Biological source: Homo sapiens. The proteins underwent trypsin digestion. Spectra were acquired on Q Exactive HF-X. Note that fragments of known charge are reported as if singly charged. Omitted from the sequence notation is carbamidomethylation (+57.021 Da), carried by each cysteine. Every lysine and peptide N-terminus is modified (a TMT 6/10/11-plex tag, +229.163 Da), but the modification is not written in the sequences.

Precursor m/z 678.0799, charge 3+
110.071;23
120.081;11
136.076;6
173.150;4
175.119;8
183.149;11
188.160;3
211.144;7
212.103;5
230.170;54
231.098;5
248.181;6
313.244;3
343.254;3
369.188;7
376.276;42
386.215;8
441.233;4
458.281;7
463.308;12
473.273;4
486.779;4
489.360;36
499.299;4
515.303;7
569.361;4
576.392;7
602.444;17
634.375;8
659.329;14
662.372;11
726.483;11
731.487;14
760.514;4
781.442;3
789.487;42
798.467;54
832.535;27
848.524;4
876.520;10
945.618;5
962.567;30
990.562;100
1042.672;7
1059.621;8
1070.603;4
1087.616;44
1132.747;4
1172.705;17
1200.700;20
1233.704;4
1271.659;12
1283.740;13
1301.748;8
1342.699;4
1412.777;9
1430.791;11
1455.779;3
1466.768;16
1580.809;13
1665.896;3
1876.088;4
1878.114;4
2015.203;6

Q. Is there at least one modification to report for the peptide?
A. No, none.

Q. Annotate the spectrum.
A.
- 376.276: y1 +K
- 489.360: y2 +L
- 602.444: y3 +I
- 731.487: y4 +E
- 832.535: y5 +T
- 945.618: y6 +L
- 1042.672: y7 +P
- 789.487: b3 +KSD
- 876.520: b4 +S
- 990.562: b5 +N
- 1087.616: b6 +P
- 1200.700: b7 +L
- 1301.748: b8 +T
- 1430.791: b9 +E
- 486.779: b5-H2O++
- 1283.740: b8-H2O
- 1412.777: b9-H2O
- 848.524: a4
- 962.567: a5
- 1059.621: a6
- 1172.705: a7
- 183.149: int. PL-CO
- 211.144: int. PL
- 212.103: int. NP
- 231.098: int. TE
- 441.233: int. PLTE
- 230.170: intact tag

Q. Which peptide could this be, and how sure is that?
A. KSDSNPLTEILK
Assignment confidence: 99%
Not ruled out: none found

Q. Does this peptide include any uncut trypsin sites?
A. 1 altogether: after K1.

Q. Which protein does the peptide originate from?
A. Splicing factor 45 (RBM17, Q96I25), residues 290 to 301.